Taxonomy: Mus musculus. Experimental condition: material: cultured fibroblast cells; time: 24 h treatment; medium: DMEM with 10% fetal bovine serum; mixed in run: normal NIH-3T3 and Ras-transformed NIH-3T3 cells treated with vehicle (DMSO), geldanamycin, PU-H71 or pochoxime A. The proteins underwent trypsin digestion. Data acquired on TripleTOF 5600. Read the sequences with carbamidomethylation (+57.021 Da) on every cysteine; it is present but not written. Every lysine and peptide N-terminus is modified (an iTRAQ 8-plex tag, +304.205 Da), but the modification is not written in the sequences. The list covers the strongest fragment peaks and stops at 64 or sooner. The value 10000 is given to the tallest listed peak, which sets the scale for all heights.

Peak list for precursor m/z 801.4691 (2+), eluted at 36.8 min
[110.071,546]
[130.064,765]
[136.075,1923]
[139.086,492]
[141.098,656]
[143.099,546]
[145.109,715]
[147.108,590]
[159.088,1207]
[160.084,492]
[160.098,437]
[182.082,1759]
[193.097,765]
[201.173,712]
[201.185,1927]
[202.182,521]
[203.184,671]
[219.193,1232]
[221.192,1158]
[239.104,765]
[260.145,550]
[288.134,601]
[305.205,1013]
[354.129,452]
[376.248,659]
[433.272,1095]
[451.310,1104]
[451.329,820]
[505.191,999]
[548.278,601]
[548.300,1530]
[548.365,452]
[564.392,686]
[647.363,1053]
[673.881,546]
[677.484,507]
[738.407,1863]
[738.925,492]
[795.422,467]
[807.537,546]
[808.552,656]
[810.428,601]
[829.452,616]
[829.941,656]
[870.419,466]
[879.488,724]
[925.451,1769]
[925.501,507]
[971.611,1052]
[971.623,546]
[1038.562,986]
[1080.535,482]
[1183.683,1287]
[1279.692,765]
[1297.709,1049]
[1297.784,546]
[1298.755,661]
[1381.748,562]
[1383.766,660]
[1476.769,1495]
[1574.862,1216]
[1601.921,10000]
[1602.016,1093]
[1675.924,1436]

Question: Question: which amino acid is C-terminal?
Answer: The residue is lysine (K).

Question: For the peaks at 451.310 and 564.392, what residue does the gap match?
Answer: Between the peaks lies a gap of 113.082, matching leucine or isoleucine (L/I), for which the residue mass is 113.084.

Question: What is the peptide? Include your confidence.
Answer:
1. QDVYDLLK: 99%

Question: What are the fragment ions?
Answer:
136.075  Y immonium
433.272  b1
451.310  y1
548.300  b2
564.392  y2
647.363  b3
677.484  y3
810.428  b4
925.451  b5
1601.921  prec

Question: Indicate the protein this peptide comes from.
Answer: 26S proteasome non-ATPase regulatory subunit 1 (Psmd1, Q3TXS7), residues 491 to 498.